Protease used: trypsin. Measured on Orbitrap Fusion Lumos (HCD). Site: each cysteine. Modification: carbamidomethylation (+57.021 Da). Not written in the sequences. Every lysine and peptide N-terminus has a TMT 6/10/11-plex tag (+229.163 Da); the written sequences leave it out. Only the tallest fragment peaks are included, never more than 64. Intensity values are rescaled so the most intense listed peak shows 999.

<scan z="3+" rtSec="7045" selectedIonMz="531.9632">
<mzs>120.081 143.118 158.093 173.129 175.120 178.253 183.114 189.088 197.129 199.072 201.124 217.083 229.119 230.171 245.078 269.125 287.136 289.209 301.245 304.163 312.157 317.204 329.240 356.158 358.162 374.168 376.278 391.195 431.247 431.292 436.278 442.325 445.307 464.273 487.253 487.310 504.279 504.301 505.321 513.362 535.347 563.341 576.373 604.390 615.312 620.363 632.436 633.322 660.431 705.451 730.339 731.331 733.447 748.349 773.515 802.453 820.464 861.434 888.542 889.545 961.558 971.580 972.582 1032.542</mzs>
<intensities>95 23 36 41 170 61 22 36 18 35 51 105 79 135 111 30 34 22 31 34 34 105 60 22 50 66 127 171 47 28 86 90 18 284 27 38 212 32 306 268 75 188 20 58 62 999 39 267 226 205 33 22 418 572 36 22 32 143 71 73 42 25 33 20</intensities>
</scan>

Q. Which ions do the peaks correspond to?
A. 120.081 -> imm(F), 158.093 -> y1-NH3, 173.129 -> internal-LS-CO, 175.120 -> y1, 183.114 -> internal-LS-H2O, 189.088 -> internal-SE-CO, 199.072 -> internal-SE-H2O, 201.124 -> internal-LS, 217.083 -> internal-SE, 229.119 -> internal-ID, 230.171 -> cleaved tag, 245.078 -> internal-DE, 287.136 -> y2-NH3, 289.209 -> a1, 304.163 -> y2, 317.204 -> b1, 358.162 -> internal-IDE, 374.168 -> y3-NH3, 391.195 -> y3, 436.278 -> a2, 464.273 -> b2, 487.253 -> y4-NH3, 504.279 -> y4, 535.347 -> a3, 563.341 -> b3, 615.312 -> y5-H2O, 620.363 -> b4, 633.322 -> y5, 705.451 -> a5, 730.339 -> y6-H2O, 733.447 -> b5, 748.349 -> y6, 861.434 -> y7, 961.558 -> b7

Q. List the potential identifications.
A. SFVGLIDELSER, 0.99